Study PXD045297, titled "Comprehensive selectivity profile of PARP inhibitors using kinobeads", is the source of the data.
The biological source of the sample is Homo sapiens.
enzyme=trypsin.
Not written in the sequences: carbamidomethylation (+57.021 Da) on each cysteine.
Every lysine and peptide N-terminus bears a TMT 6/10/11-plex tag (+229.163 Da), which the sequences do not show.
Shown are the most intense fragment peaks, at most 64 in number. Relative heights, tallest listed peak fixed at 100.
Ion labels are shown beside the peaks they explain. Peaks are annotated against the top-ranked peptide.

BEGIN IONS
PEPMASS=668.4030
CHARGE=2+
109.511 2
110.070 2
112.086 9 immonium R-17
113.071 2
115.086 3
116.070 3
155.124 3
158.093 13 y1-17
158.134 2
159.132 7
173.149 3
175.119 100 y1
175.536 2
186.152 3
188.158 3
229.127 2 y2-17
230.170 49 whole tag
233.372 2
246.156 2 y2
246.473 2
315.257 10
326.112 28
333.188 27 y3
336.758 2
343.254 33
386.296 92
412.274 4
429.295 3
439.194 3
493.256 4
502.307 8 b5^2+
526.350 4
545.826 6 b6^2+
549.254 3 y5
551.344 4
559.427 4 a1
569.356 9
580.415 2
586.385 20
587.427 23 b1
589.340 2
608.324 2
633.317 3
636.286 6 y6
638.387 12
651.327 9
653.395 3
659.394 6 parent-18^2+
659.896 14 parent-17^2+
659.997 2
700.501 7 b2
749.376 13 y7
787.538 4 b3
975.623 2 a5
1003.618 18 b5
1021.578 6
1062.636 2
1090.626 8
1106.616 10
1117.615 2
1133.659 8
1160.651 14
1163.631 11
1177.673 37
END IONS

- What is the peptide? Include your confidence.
  KISSESAR - highly likely